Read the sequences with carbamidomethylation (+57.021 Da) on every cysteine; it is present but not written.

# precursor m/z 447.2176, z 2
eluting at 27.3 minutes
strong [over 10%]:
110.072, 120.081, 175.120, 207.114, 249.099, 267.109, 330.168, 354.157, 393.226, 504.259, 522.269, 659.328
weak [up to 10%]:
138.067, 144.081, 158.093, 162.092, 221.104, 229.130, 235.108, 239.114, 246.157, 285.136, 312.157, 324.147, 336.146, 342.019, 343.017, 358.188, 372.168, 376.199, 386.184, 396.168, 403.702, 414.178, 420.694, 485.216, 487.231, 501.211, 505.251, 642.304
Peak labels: 175.12 -> y1 | 246.16 -> y2 | 393.23 -> y3 | 522.27 -> y4 | 659.33 -> y5 | 330.17 -> y5²⁺ | 403.70 -> y6²⁺ | 235.11 -> b2 | 372.17 -> b3 | 501.21 -> b4 | 158.09 -> y1-NH3 | 229.13 -> y2-NH3 | 376.20 -> y3-NH3 | 504.26 -> y4-H2O | 642.30 -> y5-NH3 | 354.16 -> b3-H2O | 207.11 -> a2 | 239.11 -> HE-CO internal | 249.10 -> HE-H2O internal | 267.11 -> HE internal | 285.14 -> FH internal | 396.17 -> FHE-H2O internal | 414.18 -> FHE internal | 485.22 -> HEFA internal | 110.07 -> Imm-H | 120.08 -> Imm-F
Top hit: SFHEFAR (0.99)
PTMs: none
Formula: C41H56N12O11
Monoisotopic mass: 892.4192 Da
Mass error: +1.7 ppm
Share of listed intensity explained: 91%
Cleavages seen: 6 of 6
Measured neutral mass: 892.421 Da

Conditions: The biological material was derived from Homo sapiens. MS2 fragmentation method: HCD.